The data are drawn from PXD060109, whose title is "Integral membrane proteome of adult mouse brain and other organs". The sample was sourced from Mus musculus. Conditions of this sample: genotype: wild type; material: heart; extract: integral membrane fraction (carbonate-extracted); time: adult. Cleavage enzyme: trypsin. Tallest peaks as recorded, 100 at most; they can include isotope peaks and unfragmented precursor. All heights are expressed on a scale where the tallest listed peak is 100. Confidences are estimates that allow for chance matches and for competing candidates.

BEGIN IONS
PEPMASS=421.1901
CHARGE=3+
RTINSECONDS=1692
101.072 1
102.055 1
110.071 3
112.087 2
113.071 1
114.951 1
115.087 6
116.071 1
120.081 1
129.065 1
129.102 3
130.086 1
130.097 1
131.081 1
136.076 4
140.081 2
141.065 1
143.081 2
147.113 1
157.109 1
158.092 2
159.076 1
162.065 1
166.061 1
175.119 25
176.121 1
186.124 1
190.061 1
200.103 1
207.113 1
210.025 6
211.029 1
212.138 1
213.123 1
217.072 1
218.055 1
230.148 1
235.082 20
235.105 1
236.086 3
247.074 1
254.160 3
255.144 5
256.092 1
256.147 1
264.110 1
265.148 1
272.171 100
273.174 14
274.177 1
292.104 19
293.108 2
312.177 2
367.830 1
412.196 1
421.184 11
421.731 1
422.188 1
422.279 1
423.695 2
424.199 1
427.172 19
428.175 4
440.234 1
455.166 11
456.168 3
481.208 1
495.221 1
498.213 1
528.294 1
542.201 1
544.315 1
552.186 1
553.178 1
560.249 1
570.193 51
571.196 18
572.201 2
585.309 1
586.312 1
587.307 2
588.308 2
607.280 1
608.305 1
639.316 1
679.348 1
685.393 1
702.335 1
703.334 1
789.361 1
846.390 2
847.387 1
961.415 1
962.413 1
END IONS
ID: AAGTDGSDFQHR (confidence 0.99)
Modified residues: none; Elemental formula: C51H76N18O20; Calculated monoisotopic mass: 1260.5483 Da; Mass error: +0.1 ppm; Share of listed intensity explained: 16%; Bond coverage: 10 of 11; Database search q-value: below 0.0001; Taxon: Mus musculus; Neutral mass: 1260.548 Da
Peaks accounted for: 101.07 imm Q; 110.07 imm H; 112.09 imm R-NH3; 115.09 a2; 120.08 imm F; 143.08 b2; 157.11 y1-H2O; 158.09 y1-NH3; 175.12 y1; 176.12 y1 isotope; 200.10 b3; 312.18 y2; 423.70 y7^2; 424.20 y7^2 isotope; 440.23 y3; 481.21 y8^2; 560.25 y10^2; 587.31 y4; 588.31 y4 isotope; 702.34 y5; 703.33 y5 isotope; 789.36 y6; 846.39 y7; 847.39 y7 isotope; 961.42 y8; 962.41 y8 isotope